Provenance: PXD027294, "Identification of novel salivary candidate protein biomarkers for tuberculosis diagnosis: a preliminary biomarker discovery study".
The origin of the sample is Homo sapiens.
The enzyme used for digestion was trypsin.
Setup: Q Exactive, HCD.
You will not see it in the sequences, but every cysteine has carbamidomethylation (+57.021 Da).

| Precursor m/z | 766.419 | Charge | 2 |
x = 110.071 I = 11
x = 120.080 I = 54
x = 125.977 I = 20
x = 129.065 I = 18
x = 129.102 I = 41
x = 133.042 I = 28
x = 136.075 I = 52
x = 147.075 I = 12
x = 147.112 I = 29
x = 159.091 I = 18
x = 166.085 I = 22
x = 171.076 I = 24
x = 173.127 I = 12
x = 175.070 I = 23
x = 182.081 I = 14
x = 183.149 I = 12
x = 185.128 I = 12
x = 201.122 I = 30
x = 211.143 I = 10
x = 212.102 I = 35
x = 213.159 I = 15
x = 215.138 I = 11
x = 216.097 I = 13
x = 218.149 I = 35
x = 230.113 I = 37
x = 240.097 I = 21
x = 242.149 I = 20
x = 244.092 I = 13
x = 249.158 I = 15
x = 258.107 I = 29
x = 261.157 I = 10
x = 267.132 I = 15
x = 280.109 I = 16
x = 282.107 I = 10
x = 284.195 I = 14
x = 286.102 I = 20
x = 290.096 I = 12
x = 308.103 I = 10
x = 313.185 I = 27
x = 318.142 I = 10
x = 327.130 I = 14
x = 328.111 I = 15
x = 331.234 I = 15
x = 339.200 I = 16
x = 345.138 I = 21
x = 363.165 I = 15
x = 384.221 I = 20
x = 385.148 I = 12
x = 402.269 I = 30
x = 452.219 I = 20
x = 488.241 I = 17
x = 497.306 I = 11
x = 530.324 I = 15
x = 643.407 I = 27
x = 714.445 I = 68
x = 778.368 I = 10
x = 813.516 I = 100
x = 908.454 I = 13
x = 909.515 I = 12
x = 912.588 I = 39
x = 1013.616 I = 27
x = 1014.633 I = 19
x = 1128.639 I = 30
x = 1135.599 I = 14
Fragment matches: 129.102 [y_1-H2O], 147.075 [a_2], 147.112 [y_1], 175.070 [b_2], 201.122 [y_2-NH3], 218.149 [y_2], 258.107 [b_3-H2O], 284.195 [int(VAL)], 313.185 [int(ALQ)], 327.130 [int(TQD-H2O)], 331.234 [y_3], 345.138 [int(TQD)], 384.221 [int(ALQA)], 402.269 [y_4], 530.324 [y_5], 643.407 [y_6], 714.445 [y_7], 813.516 [y_8], 912.588 [y_9], 1013.616 [y_10], 1128.639 [y_11]
Match: SSTQDTVVALQALAK (confidence 99%)
PTMs: none
Chemical formula: C65H114N18O24
Explained intensity: 46%
Cleavages seen: 12 of 14
Organism: Homo sapiens
Termini: one end was not made by the enzyme
Order taken from the database: T3-Q4